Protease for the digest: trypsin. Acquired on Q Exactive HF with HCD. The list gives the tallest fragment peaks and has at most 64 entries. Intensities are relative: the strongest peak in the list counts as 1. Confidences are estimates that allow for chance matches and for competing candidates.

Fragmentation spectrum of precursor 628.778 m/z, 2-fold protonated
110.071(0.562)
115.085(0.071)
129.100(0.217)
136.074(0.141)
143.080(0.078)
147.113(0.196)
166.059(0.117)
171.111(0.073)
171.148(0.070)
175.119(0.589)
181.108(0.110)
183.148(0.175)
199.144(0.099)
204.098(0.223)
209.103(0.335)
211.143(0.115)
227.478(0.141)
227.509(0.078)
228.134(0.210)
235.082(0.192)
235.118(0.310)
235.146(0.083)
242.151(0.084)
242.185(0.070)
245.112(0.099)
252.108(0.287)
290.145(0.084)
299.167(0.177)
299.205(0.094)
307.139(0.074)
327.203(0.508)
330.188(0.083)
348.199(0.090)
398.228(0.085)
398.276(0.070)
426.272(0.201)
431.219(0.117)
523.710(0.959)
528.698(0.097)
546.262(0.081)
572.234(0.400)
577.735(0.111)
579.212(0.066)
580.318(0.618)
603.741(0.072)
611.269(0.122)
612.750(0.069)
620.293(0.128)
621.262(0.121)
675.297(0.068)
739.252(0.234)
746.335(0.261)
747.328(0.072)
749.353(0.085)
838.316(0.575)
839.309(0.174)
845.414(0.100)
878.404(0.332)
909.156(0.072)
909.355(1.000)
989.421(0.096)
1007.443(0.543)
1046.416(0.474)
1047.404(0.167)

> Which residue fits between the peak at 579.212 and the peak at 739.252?
They sit 160.040 apart, and that matches cysteine (C) with carbamidomethylation (residue mass 160.031).

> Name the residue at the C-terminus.
That is arginine (R).

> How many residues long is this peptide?
10 residues in total.

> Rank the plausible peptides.
  LPHAVC(+57.02)C(+57.02)EDR [near certain, 99%]

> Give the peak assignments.
- 110.071: H immonium
- 171.111: int(AV)
- 175.119: y(1)
- 181.108: int(HA-CO)
- 183.148: a(2)
- 209.103: int(HA)
- 211.143: b(2)
- 235.118: int(PH)
- 290.145: y(2)
- 330.188: b(3)-H2O
- 348.199: b(3)
- 523.710: y(8)^2
- 572.234: y(9)^2
- 579.212: y(4)
- 739.252: y(5)
- 838.316: y(6)
- 909.355: y(7)
- 1046.416: y(8)

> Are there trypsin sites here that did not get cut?
None.

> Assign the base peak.
At m/z 909.355: y(7), corresponding to the last 7 residues (AVCCEDR), charge 1+.

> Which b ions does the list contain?
b2 and b3.

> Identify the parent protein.
Progranulin (GRN, E1BHY6), residues 473 to 482.